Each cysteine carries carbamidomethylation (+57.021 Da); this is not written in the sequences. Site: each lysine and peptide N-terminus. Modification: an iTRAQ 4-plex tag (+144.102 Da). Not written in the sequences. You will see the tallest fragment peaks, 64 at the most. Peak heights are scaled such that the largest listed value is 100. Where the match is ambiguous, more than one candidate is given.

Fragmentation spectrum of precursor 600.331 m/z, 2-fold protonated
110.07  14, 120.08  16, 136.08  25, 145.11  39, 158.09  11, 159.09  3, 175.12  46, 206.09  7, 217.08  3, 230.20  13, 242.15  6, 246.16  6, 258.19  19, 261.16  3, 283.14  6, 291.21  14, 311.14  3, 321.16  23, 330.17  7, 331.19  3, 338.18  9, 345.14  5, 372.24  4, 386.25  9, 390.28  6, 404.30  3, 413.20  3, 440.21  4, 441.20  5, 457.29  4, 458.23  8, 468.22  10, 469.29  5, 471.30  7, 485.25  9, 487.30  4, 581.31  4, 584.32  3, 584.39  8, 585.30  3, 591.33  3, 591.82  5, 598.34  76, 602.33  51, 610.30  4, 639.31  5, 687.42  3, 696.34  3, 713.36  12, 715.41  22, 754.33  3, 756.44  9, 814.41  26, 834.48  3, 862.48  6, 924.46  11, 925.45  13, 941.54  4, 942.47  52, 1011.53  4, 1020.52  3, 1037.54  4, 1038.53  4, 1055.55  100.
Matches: {"LQTDLFYR": "99%"}
Modified residues: only the fixed ones
Formula: C53[13C]3H86N13[15N]O15
Monoisotopic mass: 1198.6468 Da
Backbone bonds with an ion: 7 of 7
From protein: Adenylate kinase 8 (Ak8, Q32M07)
Organism: Mus musculus
Order not fixed by the main ion series: none
Identified fragments: {"immonium F": 120.08, "immonium Y": 136.08, "intact tag": 145.11, "y1-NH3": 158.09, "y1": 175.12, "TD internal": 217.08, "a1": 230.20, "b1": 258.19, "LF internal": 261.16, "FY-CO internal": 283.14, "FY internal": 311.14, "y2-NH3": 321.16, "TDL internal": 330.17, "y2": 338.18, "QTD internal": 345.14, "b2": 386.25, "QTDL internal": 458.23, "y3-NH3": 468.22, "b3-H2O": 469.29, "y3": 485.25, "b3": 487.30, "y4-NH3": 581.31, "b4-H2O": 584.32, "b4-NH3": 585.30, "precursor-H2O++": 591.33, "precursor-NH3++": 591.82, "y4": 598.34, "b4": 602.33, "a5": 687.42, "y5-NH3": 696.34, "y5": 713.36, "b5": 715.41, "y6": 814.41, "a6": 834.48, "b6": 862.48, "y7-H2O": 924.46, "y7-NH3": 925.45, "y7": 942.47}

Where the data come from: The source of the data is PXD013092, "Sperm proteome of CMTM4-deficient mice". Organism of origin: Mus musculus. Conditions of this sample: material: sperm; itraq mix: Cmtm4 knockout and wild type. Peptides were produced with trypsin as the protease. Mass spectrometer used: Q Exactive.